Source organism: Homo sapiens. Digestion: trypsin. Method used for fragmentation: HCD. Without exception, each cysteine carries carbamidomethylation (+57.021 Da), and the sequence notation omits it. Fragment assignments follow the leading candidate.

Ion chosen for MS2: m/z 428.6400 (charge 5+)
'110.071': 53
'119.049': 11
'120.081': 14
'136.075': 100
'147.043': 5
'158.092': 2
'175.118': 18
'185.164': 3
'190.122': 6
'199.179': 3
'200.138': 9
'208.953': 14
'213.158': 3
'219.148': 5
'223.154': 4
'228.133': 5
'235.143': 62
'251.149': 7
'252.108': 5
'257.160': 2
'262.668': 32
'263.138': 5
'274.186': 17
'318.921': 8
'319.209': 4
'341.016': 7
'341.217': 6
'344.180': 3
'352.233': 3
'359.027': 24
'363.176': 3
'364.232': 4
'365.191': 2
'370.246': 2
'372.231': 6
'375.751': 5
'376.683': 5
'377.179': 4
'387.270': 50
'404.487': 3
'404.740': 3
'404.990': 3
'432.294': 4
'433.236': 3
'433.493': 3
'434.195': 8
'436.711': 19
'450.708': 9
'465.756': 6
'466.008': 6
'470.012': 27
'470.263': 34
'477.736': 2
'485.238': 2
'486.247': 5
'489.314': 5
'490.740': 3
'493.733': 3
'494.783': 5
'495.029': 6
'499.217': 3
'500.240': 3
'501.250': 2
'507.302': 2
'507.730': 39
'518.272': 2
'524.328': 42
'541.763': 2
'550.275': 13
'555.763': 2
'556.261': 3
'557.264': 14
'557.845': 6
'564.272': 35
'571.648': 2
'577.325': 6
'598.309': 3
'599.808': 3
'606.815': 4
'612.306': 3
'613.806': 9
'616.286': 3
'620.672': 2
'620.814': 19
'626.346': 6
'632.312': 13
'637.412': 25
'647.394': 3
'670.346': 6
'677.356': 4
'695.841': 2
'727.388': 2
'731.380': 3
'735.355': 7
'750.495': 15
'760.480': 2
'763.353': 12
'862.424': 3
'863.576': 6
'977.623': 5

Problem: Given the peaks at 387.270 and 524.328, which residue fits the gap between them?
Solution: Subtraction gives 137.058, which matches the residue mass of histidine (H) (137.059).

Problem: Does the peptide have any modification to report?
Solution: No modification to report.

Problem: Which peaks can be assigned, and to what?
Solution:
* 175.118 = y1
* 274.186 = y2
* 387.270 = y3
* 524.328 = y4
* 262.668 = y4 2+
* 637.412 = y5
* 319.209 = y5 2+
* 750.495 = y6
* 375.751 = y6 2+
* 863.576 = y7
* 432.294 = y7 2+
* 977.623 = y8
* 489.314 = y8 2+
* 557.845 = y9 2+
* 372.231 = y9 3+
* 577.325 = y14 3+
* 626.346 = y15 3+
* 263.138 = b2
* 158.092 = y1-NH3
* 257.160 = y2-NH3
* 370.246 = y3-NH3
* 507.302 = y4-NH3
* 235.143 = a2
* 185.164 = int(LV-CO)
* 200.138 = int(NL-CO)
* 213.158 = int(LV)
* 223.154 = int(IH-CO)
* 228.133 = int(NL)
* 251.149 = int(IH)
* 252.108 = int(HN)
* 341.217 = int(NLL)
* 364.232 = int(LIH)
* 365.191 = int(HNL)
* 518.272 = int(VFDR)
* 110.071 = H immonium
* 120.081 = F immonium
* 136.075 = Y immonium

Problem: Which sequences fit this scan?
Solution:
  YVFDRVNMHNLLIHLVR - good

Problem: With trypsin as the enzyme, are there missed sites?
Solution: The count is 1, after R5.

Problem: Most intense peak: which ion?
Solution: The peak at m/z 136.075 is assigned to Y immonium, which represents the immonium ion of tyrosine.

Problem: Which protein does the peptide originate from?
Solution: Coiled-coil domain-containing protein 183 (CCDC183, Q5T5S1), residues 99 to 115.